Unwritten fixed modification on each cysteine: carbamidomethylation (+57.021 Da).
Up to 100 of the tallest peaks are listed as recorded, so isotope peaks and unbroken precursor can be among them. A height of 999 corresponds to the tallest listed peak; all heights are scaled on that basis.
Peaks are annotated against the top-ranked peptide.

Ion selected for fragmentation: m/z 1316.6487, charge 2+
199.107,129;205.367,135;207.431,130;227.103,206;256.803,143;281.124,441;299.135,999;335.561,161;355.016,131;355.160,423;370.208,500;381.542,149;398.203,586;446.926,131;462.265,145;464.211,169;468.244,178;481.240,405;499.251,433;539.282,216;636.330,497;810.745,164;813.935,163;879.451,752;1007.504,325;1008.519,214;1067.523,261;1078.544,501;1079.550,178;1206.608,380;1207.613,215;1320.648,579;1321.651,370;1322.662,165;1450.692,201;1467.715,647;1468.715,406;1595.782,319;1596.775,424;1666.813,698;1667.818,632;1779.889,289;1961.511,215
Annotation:
mz,ion
462.265,y4
636.330,y6
879.451,y9
1007.504,y10
1078.544,y11
1206.608,y12
1320.648,y13
1467.715,y14
1595.782,y15
1666.813,y16
1779.889,y17
1067.523,y20 2+
299.135,b3
398.203,b4
499.251,b5
1450.692,y14-NH3
281.124,b3-H2O
481.240,b5-H2O
370.208,a4
199.107,TP internal
227.103,PE internal
355.160,PEQ internal
468.244,PEQL internal
539.282,PEQLA internal
1079.550,y11 isotope
1207.613,y12 isotope
1321.651,y13 isotope
1322.662,y13 2nd isotope
1468.715,y14 isotope
1596.775,y15 isotope
1667.818,y16 isotope
Candidate peptides:
#1 PSNVTPEQLAQFNQAQSGVSSSLSR (very high, 99%)
Calculated monoisotopic mass: 2631.2889 Da | Precursor mass error: -2.3 ppm | Protein: LemA family protein (Fjoh_1891, A5FIP6) | Residues: 89-113 | Measured neutral mass: 2631.283 Da | Cleavage: one end was not made by the enzyme

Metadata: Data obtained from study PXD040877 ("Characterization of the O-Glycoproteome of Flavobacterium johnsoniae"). The sample material stems from Flavobacterium johnsoniae UW101. Conditions of this sample: strain: UW101; extract: SDS-PAGE gel bands, trypsin digest. The proteins had been digested by trypsin. These spectra were measured on Orbitrap Fusion Lumos.